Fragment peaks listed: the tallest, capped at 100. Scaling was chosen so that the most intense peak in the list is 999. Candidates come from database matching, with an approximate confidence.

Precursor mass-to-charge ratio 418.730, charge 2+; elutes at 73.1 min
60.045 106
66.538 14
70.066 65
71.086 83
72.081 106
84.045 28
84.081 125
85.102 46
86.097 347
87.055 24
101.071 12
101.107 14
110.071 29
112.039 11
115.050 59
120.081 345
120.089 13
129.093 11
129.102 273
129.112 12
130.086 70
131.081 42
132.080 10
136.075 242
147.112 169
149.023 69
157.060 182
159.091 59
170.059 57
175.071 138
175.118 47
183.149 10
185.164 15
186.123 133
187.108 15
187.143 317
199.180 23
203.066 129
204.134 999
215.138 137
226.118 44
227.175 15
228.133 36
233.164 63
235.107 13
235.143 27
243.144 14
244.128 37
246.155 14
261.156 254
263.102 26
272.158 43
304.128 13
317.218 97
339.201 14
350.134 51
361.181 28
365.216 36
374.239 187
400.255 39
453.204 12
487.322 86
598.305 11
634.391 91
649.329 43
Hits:
1) SDFLINK	confident
Mods: none
Formula: C38H61N9O12
Theoretical neutral mass: 835.4440 Da
Bond coverage: 5 of 6
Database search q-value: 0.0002
Protein match: Oligomycin resistance ATP-dependent permease YOR1 (YOR1, P53049)
Species: Saccharomyces cerevisiae
Neutral mass: 835.445 Da
Order taken from the database: S1-D2
Peak identities: 60.045 (a1+) | 84.081 (imm. K-NH3) | 86.097 (imm. L/I) | 87.055 (imm. N) | 101.107 (imm. K) | 120.081 (imm. F) | 129.102 (y1-H2O+) | 130.086 (y1-NH3+) | 147.112 (y1+) | 175.071 (a2+) | 203.066 (b2+) | 243.144 (y2-H2O+) | 244.128 (y2-NH3+) | 261.156 (y2+) | 350.134 (b3+) | 374.239 (y3+) | 487.322 (y4+) | 634.391 (y5+)

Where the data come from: This one is from Saccharomyces cerevisiae. Experimental condition: material: whole cell lysate, affinity pulldown eluate; medium: YPD; time: mid-exponential phase. Digestion: trypsin. The data come from Q Exactive.